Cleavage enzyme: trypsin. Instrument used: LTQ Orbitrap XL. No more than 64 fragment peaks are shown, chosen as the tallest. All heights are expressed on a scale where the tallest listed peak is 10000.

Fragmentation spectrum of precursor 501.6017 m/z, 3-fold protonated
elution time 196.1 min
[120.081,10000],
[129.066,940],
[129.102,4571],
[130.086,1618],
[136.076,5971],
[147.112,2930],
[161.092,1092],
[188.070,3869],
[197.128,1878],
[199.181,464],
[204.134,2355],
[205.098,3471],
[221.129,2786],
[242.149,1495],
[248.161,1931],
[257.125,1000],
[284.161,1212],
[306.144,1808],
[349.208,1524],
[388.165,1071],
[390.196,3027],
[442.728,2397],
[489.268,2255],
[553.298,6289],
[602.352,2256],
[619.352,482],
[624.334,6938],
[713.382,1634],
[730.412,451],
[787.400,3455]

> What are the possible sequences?
TSLLFGPYAGFTTK (very strong, 99%)

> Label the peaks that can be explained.
120.081,imm(F)
129.066,int AG
129.102,y1-H2O
130.086,y1-NH3
136.076,imm(Y)
147.112,y1
161.092,a2
205.098,int FG
248.161,y2
284.161,b3-H2O
306.144,int GFT
349.208,y3
442.728,y8++
553.298,y5
619.352,b6
624.334,y6
787.400,y7
Probable second peptide in the scan: TFAAVTALQLVGEGK, charge 3, m/z 502.28; its peaks: y2 204.134, y4 390.196, y5 489.268, y6 602.352, y7 730.412